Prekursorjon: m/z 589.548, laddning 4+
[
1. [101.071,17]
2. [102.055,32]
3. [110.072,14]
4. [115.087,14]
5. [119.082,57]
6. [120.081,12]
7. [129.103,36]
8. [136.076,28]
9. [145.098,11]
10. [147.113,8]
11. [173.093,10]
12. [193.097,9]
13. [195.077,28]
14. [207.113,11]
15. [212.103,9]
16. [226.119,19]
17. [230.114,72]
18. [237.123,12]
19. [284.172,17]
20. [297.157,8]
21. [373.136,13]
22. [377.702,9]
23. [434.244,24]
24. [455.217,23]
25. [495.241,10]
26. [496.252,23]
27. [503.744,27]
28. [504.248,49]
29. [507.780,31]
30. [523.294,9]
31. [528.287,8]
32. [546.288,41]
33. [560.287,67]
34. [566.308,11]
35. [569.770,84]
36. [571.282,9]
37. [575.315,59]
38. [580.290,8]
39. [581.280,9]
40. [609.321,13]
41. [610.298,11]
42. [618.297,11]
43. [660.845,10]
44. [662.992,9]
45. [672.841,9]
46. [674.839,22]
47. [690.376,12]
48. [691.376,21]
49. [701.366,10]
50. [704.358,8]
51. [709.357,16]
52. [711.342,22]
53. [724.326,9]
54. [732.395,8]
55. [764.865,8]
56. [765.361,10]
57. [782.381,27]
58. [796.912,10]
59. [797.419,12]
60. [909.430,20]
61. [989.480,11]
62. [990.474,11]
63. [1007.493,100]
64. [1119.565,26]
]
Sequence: TQPGKEHVM[Oxidation]NPLPQATNPDHK, very strong, 98%
Molecular formula: C100H159N31O33S
Calculated mass: 2354.1437 Da
Share of listed intensity explained: 51%
Neutral mass: 2354.163 Da
Residues whose order the peaks leave open: T1-Q2, P3-N10, P13-Q14, P18-D19
Explained peaks:
147.11  y1
284.17  y2
496.25  y4
610.30  y5
711.34  y6
782.38  y7
1007.49  y9
504.25  y9²⁺
609.32  y11²⁺
709.36  y19³⁺
230.11  b2
569.77  b10²⁺
618.30  b11²⁺
674.84  b12²⁺
129.10  y1-H2O
765.36  y7-NH3
989.48  y9-H2O
990.47  y9-NH3
495.24  y9-H2O²⁺
212.10  b2-H2O
503.74  b9-H2O²⁺
145.10  AT-CO internal
173.09  AT internal
226.12  QP internal
297.16  PQA internal
101.07  Q immonium
102.06  E immonium
110.07  H immonium

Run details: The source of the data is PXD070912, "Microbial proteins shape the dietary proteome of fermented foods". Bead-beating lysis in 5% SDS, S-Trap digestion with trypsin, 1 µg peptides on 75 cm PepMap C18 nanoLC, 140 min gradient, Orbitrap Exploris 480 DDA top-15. Digested with trypsin. Instrument: Orbitrap Exploris 480, HCD.